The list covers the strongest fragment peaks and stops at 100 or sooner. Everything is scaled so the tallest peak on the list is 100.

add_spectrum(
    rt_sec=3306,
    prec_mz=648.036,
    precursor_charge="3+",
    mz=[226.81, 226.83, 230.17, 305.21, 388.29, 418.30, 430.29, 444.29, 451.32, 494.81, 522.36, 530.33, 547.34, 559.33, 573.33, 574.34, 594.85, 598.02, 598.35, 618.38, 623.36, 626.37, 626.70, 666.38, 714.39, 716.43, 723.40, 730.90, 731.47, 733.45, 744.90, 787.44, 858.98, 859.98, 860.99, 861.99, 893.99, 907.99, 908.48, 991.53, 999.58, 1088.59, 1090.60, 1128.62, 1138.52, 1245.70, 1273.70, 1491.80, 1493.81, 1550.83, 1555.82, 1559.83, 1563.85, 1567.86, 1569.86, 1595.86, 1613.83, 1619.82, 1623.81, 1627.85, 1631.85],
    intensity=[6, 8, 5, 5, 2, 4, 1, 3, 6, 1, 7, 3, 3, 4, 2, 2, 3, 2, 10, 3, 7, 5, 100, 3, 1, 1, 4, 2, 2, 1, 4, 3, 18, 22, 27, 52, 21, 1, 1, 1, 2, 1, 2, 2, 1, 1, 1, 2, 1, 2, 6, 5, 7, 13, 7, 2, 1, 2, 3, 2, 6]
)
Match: [TMTpro]-LEALREEQM[Oxidation]AK[TMTpro] - 0.90
Molecular formula: C71[13C]14H146N18[15N]4O26S
Matched intensity: 34%
Precursor neutral mass: 1941.086 Da
Order not shown by the fragments: none
Peak labels:
451.32,y(1) +K[TMTpro]
522.36,y(2) +A
418.30,b(1) +[TMTpro]-L
547.34,b(2) +E
618.38,b(3) +A
731.47,b(4) +L
444.29,b(5)²⁺ +R
573.33,b(7)²⁺ +EE
1273.70,b(8) +Q
733.45,y(4)-CH4SO
908.48,y(5)-H2O
999.58,b(6)-NH3
1128.62,b(7)-NH3
626.70,parent-CH4SO³⁺
305.21,whole tag

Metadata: Proteolytic enzyme: trypsin. Instrument for these spectra: Orbitrap Fusion Lumos.